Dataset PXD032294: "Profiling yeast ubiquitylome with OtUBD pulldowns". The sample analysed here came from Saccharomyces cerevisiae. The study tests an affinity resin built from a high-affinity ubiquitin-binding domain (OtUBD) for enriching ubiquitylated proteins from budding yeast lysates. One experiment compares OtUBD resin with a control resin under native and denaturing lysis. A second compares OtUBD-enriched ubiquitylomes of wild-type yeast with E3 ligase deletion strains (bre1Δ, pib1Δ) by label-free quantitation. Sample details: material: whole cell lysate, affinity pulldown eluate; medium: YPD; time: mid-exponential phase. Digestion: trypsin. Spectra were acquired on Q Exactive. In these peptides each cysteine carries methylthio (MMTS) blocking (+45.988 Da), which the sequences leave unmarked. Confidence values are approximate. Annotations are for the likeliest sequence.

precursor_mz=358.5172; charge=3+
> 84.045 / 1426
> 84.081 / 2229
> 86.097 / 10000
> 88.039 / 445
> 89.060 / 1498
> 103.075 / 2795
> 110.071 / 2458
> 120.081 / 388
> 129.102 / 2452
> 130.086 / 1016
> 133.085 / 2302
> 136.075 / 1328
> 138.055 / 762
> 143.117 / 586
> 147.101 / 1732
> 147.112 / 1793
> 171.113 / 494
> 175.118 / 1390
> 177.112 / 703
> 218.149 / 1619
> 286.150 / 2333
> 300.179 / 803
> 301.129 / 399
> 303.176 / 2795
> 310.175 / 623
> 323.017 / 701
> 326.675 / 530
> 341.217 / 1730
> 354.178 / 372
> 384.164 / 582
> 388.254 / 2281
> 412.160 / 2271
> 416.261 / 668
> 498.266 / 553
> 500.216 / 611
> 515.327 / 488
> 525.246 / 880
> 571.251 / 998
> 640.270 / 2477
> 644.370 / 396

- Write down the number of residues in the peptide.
  The peptide has 8 residues.

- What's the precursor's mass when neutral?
  Applying (m/z − 1.00728) × 3 yields 1072.530 Da.

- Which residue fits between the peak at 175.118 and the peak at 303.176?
  The gap is 128.058, which matches glutamine (Q), residue mass 128.059.

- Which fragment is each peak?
  86.097	imm(L/I)
303.176	y2
640.270	b5-H2O
110.071	imm(H)
286.150	y2-NH3
412.160	b3-H2O
84.045	imm(E-H2O)
175.118	y1
136.075	imm(Y)
525.246	b4-H2O
416.261	y3
88.039	imm(D)
301.129	internal YH
644.370	y5

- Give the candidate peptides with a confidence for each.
  EYHLDLQR
Assignment confidence: 99%

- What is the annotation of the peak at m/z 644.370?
  The signal at m/z 644.370 corresponds to y5, namely the last 5 residues (LDLQR), charge 1+.

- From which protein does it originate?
  G1/S-specific cyclin CLN2 (CLN2, P20438), residues 356 to 363.

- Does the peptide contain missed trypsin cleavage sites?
  None were missed.